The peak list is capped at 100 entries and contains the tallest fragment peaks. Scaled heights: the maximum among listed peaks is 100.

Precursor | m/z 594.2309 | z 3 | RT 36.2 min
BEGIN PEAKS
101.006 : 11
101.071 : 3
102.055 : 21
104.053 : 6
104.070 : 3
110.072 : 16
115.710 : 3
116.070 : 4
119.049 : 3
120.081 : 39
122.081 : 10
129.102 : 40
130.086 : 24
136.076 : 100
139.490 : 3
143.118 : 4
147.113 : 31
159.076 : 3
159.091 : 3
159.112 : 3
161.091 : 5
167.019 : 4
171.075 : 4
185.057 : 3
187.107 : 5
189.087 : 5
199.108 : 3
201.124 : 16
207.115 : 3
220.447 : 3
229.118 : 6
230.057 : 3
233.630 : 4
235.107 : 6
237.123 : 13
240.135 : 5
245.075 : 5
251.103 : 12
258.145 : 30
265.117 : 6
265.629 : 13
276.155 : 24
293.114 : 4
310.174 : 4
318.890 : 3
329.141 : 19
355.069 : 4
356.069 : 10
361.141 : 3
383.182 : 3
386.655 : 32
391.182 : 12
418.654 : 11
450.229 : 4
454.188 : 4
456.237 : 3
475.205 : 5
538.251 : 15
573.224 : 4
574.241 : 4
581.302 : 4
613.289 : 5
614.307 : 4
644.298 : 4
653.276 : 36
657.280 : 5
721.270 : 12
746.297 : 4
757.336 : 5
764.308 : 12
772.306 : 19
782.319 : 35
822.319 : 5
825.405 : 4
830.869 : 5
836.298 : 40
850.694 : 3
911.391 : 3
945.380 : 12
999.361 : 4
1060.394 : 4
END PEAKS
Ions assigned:
ion	m/z
y(1)	147.113
y(2)	276.155
y(3)	391.182
y(4)	538.251
y(5)	653.276
y(6)	782.319
y(7)	945.380
y(8)	1060.394
b(4)	475.205
b(6)	721.270
b(6)++	361.141
b(7)	836.298
b(7)++	418.654
b(8)	999.361
y(1)-H2O	129.102
y(1)-NH3	130.086
y(2)-H2O	258.145
y(6)-H2O	764.308
b(6)-CH4SO	657.280
b(7)-CH4SO	772.306
internal-ED	245.075
internal-YE-CO	265.117
internal-YE	293.114
imm. E	102.055
imm. M	104.053
imm. F	120.081
imm. Y	136.076
Top candidate: M[+15.9949]GRNMDDYEDFDEK (prob. 85%); else MGRNM[+15.9949]DDYEDFDEK (prob. 10%)
PTMs: oxidation on M1; Molecular formula: C72H105N19O30S2; Bonds covered: 9 of 13; From protein: G-protein coupled receptor-associated protein LMBRD2 (LMBRD2, Q68DH5); Protein positions: 283-296

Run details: The sample was prepared from Homo sapiens. Peptides were produced with trypsin as the protease. Fragmentation technique: HCD.